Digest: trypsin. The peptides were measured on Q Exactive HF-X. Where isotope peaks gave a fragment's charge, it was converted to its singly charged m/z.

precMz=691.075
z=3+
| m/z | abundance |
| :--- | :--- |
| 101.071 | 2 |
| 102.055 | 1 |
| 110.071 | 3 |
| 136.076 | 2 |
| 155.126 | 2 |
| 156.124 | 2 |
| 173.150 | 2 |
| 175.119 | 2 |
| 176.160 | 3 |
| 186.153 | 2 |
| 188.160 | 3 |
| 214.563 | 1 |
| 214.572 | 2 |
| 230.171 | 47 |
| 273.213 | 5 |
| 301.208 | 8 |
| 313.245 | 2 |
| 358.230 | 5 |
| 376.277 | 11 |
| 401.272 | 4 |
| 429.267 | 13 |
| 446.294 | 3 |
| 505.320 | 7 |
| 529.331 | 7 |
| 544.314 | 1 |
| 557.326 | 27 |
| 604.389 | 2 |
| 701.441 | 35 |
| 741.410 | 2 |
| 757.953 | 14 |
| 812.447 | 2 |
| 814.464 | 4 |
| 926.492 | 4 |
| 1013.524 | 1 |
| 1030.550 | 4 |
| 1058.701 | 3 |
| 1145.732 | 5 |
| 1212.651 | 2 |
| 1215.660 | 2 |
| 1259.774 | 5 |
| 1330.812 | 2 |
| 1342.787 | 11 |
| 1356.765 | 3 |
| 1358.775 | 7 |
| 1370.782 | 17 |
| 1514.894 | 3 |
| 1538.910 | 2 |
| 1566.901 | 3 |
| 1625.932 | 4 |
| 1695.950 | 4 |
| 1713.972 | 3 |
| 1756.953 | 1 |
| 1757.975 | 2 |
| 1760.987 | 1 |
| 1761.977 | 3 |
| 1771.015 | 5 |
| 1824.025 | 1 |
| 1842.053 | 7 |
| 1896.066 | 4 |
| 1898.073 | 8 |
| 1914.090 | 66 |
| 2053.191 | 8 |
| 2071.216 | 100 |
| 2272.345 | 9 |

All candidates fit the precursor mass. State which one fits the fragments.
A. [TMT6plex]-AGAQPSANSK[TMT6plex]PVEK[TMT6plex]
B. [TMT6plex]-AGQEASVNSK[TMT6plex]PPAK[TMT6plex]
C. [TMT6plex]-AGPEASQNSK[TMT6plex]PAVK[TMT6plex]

It's A: [TMT6plex]-AGAQPSANSK[TMT6plex]PVEK[TMT6plex].

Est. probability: 0.99
Labelled peaks: y1 at 376.28, y2 at 505.32, y3 at 604.39, y4 at 701.44, y5 at 1058.70, y6 at 1145.73, y7 at 1259.77, y8 at 1330.81, y10 at 1514.89, y10 2+ at 757.95, y13 at 1771.02, b1 at 301.21, b2 at 358.23, b3 at 429.27, b4 at 557.33, b6 at 741.41, b7 at 812.45, b8 at 926.49, b9 at 1013.52, b10 at 1370.78, b12 at 1566.90, b13 at 1695.95, y11-NH3 at 1625.93, a1 at 273.21, a3 at 401.27, a4 at 529.33, a10 at 1342.79, a12 at 1538.91, p at 2071.22, PSANSK[TMT6plex] internal at 814.46, immonium Q at 101.07, immonium E at 102.06, tag ion at 230.17